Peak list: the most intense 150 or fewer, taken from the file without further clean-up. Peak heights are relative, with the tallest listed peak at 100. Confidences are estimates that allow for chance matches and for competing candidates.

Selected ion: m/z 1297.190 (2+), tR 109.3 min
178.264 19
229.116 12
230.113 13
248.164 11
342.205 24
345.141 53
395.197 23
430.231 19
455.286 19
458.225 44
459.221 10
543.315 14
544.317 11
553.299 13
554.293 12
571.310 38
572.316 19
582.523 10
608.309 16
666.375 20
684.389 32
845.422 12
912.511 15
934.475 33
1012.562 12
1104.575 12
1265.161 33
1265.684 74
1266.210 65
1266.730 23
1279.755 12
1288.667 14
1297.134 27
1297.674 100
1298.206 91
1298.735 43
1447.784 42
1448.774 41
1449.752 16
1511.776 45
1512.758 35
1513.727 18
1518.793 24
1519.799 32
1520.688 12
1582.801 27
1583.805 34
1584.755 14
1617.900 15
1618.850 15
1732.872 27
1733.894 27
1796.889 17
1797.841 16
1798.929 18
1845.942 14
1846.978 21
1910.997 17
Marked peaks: y2 +TK 248.16, y15 1511.78, y16 +A 1582.80, y18 +DV 1796.89, b2 +TQ 230.11, b3 +D 345.14, b4 +L 458.23, b5 +L 571.31, b6 +L 684.39, b8 +LD 912.51, b5-H2O 553.30, b5-NH3 554.29, b6-H2O 666.38, b17-NH3 1798.93, a4 430.23, a5 543.32, p-NH3 2+ 1288.67, internal DLL 342.21, internal DLLL 455.29, b5 isotope 572.32, y16 isotope 1583.81
Best match: TQDLLLLDVAPLSLGIETAGGIMTK with an aluminium ion in place of three protons (+23.958 Da); the site is not settled - weak, 40%; something else - weak, 60%
Precursor neutral mass: 2592.365 Da

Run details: Sample details: organism: Saccharomyces cerevisiae. The proteins underwent trypsin digestion. Fragmented by HCD.